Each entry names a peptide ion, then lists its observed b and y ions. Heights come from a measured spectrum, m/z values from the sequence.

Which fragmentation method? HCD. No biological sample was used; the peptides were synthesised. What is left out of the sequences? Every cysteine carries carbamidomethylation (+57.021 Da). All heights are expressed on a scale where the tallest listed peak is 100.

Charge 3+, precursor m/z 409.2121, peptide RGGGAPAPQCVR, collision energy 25
175.119[6] (y1+)
217.613[1] (y3++)
248.635[23] (b6++)
274.187[2] (y2+)
281.642[1] (y4++)
284.154[1] (b7++)
328.173[2] (b4+)
330.168[92] (y5++)
365.687[1] (y6++)
399.210[100] (b5+)
414.213[3] (y7++)
434.218[17] (y3+)
449.732[1] (y8++)
496.263[1] (b6+)
535.264[1] (y11++)
562.277[21] (y4+)
567.300[56] (b7+)
659.329[83] (y5+)
730.366[5] (y6+)
792.411[1] (b9+)
827.419[1] (y7+)

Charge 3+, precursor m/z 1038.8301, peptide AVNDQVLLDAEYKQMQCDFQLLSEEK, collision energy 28
147.113[5] (y1+)
171.113[38] (b2+)
276.155[15] (y2+)
285.156[22] (b3+)
400.183[25] (b4+)
405.198[9] (y3+)
492.230[57] (y4+)
528.241[37] (b5+)
605.314[25] (y5+)
627.310[37] (b6+)
634.795[3] (y10++)
698.824[2] (y11++)
718.398[18] (y6+)
740.394[17] (b7+)
764.345[2] (y12++)
794.404[2] (b14++)
828.374[2] (y13++)
846.457[8] (y7+)
853.478[5] (b8+)
892.421[16] (y14++)
968.505[3] (b9+)
973.953[21] (y15++)
993.525[15] (y8+)
1038.474[16] (y16++)
1073.993[27] (y17++)
1108.552[11] (y9+)
1131.506[57] (y18++)
1168.584[2] (b11+)
1188.048[59] (y19++)
1244.590[100] (y20++)
1268.583[21] (y10+)
1294.125[42] (y21++)
1358.154[13] (y22++)
1396.641[16] (y11+)
1415.667[14] (y23++)
1472.689[21] (y24++)
1527.682[14] (y12+)
1655.740[8] (y13+)
1783.835[3] (y14+)

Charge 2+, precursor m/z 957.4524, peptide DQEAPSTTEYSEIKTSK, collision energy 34
147.113[5] (y1+)
234.145[9] (y2+)
244.093[100] (b2+)
335.193[17] (y3+)
373.135[77] (b3+)
444.173[8] (b4+)
463.287[18] (y4+)
478.258[2] (y8++)
576.372[11] (y5+)
643.827[1] (y11++)
687.343[2] (y12++)
705.414[5] (y6+)
735.870[21] (y13++)
771.388[5] (y14++)
792.446[15] (y7+)
955.509[17] (y8+)
1084.552[8] (y9+)
1185.600[11] (y10+)
1286.647[5] (y11+)
1373.679[4] (y12+)
1470.732[17] (y13+)
1541.769[2] (y14+)